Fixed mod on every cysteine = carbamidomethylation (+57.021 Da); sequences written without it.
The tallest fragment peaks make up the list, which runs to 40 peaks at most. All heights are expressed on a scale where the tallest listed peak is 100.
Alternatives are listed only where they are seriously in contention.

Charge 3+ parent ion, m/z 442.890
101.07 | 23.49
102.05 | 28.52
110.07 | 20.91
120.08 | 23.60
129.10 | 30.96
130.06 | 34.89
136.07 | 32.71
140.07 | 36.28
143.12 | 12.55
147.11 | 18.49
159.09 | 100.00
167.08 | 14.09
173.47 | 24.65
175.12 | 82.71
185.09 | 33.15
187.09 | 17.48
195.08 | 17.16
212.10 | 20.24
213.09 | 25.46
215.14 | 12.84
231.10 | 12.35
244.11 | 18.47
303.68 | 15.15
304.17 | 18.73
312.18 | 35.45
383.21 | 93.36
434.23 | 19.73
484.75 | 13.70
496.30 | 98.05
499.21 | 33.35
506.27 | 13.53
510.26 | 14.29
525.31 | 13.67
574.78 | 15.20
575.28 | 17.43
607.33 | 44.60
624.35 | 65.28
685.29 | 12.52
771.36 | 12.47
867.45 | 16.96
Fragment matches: 101.07 = a1 | 102.05 = imm(E) | 110.07 = imm(H) | 159.09 = imm(W) | 175.12 = y1 | 212.10 = b2-H2O | 213.09 = b2-NH3 | 231.10 = int. TE | 244.11 = int. GW | 304.17 = y5-NH3++ | 312.18 = y2 | 383.21 = y3 | 434.23 = y7++ | 484.75 = y8++ | 496.30 = y4 | 499.21 = b5-H2O | 607.33 = y5-NH3 | 624.35 = y5 | 685.29 = b6-H2O | 867.45 = y7
Ranking:
1. QTETGWQLAHR - 99%
PTMs: none | Calculated monoisotopic mass: 1325.6476 Da | Matched intensity: 66% | Neutral mass: 1325.648 Da | Residues the ladder does not order: Q1-E3, G5-W6

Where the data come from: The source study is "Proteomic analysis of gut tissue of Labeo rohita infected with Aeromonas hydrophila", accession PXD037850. Sample species: Labeo rohita. Recorded for this sample: material: intestine tissue; treatment: vehicle (PBS injection); time: 48 hours post infection. Digestion of the proteins employed trypsin. The measurements used Orbitrap Fusion as the mass spectrometer and HCD for fragmentation.